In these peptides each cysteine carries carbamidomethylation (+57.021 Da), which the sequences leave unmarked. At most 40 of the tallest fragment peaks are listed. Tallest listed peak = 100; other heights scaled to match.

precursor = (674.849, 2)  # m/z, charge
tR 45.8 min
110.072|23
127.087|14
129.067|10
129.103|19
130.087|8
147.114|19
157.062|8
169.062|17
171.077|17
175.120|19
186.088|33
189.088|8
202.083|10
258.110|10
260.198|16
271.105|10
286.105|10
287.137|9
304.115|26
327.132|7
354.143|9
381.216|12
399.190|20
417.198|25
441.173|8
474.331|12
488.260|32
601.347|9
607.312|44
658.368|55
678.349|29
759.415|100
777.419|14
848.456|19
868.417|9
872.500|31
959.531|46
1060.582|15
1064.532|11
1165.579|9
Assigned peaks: 759.415 y7, 658.368 y6, 959.531 y9, 186.088 AN internal, 488.260 y4, 872.500 y8, 175.120 y1, 171.077 ST-H2O internal, 1060.582 y10, 202.083 b3, 271.105 b4-H2O, 601.347 y5, 189.088 ST internal
Proposed peptides: {"GGSSTSITGIANQR": "99%"}
Mods: none
Elemental formula: C53H93N19O22
Theoretical neutral mass: 1347.6743 Da
Backbone bonds with an ion: 9 of 13
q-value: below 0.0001
Source protein: Pentafunctional AROM polypeptide (ARO1, Q5AME2)
Protein positions: 729-742
Taxon: Candida albicans

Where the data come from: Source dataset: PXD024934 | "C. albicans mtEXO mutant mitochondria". Organism: Candida albicans. Experimental condition: material: isolated mitochondria; extract: FASP trypsin digest. Enzyme used for proteolysis: trypsin. Recorded with HCD fragmentation (instrument: LTQ Orbitrap Elite).